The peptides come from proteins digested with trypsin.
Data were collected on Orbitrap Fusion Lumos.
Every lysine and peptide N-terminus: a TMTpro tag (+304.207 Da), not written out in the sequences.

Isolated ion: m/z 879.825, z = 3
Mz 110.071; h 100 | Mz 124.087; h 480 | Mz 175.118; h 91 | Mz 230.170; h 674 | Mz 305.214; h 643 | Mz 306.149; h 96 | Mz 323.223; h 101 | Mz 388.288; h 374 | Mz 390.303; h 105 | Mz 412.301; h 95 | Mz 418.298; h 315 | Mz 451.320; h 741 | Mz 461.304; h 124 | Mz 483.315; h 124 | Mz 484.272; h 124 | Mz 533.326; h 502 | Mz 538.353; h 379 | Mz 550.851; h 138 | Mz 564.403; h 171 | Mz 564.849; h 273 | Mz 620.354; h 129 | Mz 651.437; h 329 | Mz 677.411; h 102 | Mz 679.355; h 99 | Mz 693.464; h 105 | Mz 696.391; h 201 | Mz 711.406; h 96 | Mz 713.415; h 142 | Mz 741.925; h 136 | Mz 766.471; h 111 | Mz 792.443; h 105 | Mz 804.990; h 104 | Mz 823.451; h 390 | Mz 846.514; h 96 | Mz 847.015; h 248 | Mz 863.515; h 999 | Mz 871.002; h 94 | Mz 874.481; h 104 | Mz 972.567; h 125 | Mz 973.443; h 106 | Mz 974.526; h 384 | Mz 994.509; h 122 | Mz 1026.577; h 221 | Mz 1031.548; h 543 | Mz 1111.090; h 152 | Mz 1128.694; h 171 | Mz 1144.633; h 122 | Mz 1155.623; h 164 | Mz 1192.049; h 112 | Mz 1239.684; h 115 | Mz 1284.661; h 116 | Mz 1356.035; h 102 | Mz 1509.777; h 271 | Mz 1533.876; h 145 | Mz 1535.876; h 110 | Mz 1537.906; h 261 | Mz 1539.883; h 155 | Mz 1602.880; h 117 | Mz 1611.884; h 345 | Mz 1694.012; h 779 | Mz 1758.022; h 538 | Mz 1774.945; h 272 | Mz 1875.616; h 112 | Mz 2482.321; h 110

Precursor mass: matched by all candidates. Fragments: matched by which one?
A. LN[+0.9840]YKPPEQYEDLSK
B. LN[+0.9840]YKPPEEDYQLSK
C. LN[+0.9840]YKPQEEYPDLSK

Candidate C.

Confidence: confident, 99%
Fragment ions: 305.214 = tag ion | 390.303 = a1 | 418.298 = b1 | 451.320 = y1 | 533.326 = b2 | 538.353 = y2 | 564.849 = b4^2 | 651.437 = y3 | 677.411 = b6^2 | 679.355 = b3-NH3 | 696.391 = b3 | 741.925 = b7^2 | 766.471 = y4 | 863.515 = y5 | 1026.577 = y6 | 1128.694 = b4 | 1155.623 = y7 | 1284.661 = y8 | 1509.777 = y10 | 1611.884 = b8 | 1774.945 = b9